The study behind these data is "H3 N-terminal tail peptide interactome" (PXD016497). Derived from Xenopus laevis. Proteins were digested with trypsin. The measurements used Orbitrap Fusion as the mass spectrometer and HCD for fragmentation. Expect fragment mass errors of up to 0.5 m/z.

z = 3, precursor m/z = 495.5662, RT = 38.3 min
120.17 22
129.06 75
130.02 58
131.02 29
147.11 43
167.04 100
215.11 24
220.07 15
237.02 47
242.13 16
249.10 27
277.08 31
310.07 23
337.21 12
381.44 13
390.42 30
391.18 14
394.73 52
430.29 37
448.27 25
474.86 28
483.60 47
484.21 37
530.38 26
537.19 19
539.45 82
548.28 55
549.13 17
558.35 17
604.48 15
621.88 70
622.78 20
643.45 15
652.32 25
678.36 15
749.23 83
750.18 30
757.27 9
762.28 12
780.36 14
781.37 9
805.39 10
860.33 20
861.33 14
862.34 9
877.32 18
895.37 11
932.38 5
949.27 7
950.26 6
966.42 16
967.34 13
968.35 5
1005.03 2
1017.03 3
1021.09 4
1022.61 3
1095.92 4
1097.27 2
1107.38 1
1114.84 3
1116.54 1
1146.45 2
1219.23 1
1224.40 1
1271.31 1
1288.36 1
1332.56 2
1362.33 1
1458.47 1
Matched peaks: y1 +K (147.11) | y3 +FS (381.44) | y4 +R (537.19) | y5 +D (652.32) | y6 +K (780.36) | y7 +D (895.37) | y7++ (448.27) | y8 +A (966.42) | y8++ (483.60) | y9++ +E (548.28) | y10++ +F (621.88) | y1-H2O (129.06) | y9-H2O++ (539.45) | y11-H2O++ (678.36) | a2 (215.11) | y6++ or b3 (390.42) | b8++ or y8-H2O++ (474.86) | immonium F (120.17) | y6 isotope (781.37)
Peptide candidates:
* (pyro)-QMFEADKDRFSK - 99%
Mods: cyclisation to pyroglutamate on the N-terminus; Formula: C65H97N17O21S; Precursor mass error: +0.1 ppm; Intensity explained: 41%; Cleavages seen: 9 of 11; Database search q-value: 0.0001; Measured neutral mass: 1483.677 Da; Order taken from the database: Q1-M2, F10-S11